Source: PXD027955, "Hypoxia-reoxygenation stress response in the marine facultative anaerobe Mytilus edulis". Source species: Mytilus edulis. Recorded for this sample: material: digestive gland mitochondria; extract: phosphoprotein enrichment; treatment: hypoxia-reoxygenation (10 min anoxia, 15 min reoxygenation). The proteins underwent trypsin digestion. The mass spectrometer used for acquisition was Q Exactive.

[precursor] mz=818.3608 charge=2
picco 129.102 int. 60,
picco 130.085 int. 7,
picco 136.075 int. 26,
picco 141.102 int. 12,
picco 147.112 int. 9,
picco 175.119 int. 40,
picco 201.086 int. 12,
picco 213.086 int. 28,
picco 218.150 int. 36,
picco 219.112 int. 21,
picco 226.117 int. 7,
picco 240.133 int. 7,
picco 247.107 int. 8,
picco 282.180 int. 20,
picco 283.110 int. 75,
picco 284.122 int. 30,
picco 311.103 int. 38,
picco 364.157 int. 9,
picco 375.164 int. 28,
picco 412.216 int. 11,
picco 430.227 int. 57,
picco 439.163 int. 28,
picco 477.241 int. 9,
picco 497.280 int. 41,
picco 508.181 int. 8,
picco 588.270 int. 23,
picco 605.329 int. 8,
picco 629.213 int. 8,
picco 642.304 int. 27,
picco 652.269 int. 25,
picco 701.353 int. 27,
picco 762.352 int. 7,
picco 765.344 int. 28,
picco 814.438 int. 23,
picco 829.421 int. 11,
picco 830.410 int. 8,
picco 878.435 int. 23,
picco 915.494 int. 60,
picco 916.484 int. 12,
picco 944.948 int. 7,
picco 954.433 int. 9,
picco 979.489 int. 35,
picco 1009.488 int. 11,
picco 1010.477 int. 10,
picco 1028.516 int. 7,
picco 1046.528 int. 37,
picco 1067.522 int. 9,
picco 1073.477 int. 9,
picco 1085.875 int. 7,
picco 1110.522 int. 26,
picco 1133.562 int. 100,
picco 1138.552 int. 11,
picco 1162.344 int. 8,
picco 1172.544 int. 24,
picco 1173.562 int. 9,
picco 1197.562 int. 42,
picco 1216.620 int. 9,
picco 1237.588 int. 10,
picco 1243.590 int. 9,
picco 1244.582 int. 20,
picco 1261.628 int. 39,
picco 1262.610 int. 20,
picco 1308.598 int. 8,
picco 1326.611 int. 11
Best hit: M[Oxidation]YQSMTLLNTM[Oxidation]DR
Confidence: very high
PTMs: oxidation on M1 and oxidation on M11 | Molecular formula: C66H110N18O24S3 | Calculated monoisotopic mass: 1634.7103 Da | Cleavages seen: 8 of 12 | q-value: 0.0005 | Order not fixed by the main ion series: M1-Y2, N9-D12
Marked peaks:
136.075  imm(Y)
175.119  y1
247.107  b2-CH4SO
283.110  a2
311.103  b2
375.164  b3-CH4SO
439.163  b3
508.181  b4-H2O
588.270  y5-CH4SO
652.269  y5
701.353  y6-CH4SO
765.344  y6
814.438  y7-CH4SO
878.435  y7
979.489  y8
1046.528  y9-CH4SO
1110.522  y9
1133.562  y10-CH4SO
1197.562  y10
1308.598  y11-NH3